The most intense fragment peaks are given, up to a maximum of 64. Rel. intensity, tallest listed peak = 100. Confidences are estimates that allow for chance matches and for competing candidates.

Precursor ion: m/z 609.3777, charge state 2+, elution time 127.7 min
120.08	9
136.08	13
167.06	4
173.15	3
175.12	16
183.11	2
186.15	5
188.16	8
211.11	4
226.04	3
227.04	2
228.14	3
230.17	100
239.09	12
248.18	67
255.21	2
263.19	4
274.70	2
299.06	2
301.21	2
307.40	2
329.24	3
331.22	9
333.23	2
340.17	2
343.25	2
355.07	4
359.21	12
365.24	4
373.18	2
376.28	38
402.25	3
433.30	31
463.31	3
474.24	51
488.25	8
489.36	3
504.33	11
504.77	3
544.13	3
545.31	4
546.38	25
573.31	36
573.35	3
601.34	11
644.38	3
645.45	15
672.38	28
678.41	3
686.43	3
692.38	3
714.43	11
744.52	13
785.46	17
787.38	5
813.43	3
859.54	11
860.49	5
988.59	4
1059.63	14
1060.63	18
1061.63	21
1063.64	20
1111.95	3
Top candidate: [TMT6plex]-EDVVLGK[TMT6plex] (prob. 99%)
Molecular formula: C49[13C]8H98N10[15N]2O16 | Share of listed intensity explained: 53% | From protein: Centriolar coiled-coil protein of 110 kDa (CCP110, O43303) | Protein positions: 451-457 | Organism: Homo sapiens | Neutral mass: 1216.741 Da
Interpreted peaks:
- whole tag, 230.17
- b2, 474.24
- y1, 376.28
- b3, 573.31
- y2, 433.30
- b4, 672.38
- y3, 546.38
- b5, 785.46
- y4, 645.45
- y5, 744.52
- b1, 359.21
- y6, 859.54
- a1, 331.22
- a3, 545.31
- a4, 644.38

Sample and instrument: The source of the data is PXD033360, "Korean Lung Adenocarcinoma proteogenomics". Species: Homo sapiens. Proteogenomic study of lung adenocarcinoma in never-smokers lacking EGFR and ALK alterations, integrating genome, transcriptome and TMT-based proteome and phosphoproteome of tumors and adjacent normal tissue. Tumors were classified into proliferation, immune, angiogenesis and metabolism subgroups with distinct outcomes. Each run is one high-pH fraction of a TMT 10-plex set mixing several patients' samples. Sample details: material: lung tissue; clinical group: never-smoker lung adenocarcinoma without EGFR or ALK alteration; extract: tryptic peptides, high-pH reversed-phase fraction, global proteome; fraction: 10. Peptides were generated by digestion with trypsin. The mass spectrometer used was Q Exactive, with HCD as the fragmentation method.